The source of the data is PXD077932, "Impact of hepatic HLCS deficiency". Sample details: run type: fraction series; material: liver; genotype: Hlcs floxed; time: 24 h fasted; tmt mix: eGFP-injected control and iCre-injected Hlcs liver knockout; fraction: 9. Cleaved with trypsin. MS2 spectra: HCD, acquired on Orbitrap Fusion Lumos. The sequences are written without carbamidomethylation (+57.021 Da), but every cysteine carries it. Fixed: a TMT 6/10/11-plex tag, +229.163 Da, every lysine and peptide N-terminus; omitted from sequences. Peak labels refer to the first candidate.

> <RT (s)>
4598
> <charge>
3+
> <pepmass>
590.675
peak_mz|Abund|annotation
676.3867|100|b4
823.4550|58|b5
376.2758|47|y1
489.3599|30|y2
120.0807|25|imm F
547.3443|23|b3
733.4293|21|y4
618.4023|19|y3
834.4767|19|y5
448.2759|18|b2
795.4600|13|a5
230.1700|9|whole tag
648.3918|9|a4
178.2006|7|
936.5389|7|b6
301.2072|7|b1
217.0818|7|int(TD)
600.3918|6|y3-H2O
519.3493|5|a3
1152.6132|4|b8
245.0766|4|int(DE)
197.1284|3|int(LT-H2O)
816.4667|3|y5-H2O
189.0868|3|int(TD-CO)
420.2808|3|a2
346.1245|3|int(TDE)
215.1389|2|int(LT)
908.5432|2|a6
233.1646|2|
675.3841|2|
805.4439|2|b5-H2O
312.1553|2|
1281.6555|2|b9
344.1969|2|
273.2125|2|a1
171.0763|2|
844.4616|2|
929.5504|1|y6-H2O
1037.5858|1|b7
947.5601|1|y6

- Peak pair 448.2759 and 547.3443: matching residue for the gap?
  The spacing of 99.0684 matches valine (V), whose residue mass is 99.0684.

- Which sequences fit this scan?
  AFVEFLTDEIK
Estimated confidence: confident

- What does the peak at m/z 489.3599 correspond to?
  The peak at m/z 489.3599 is assigned to y2, which represents the last 2 residues (IK), charge 1+.

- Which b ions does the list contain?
  b1, b2, b3, b4, b5, b6, b7, b8 and b9.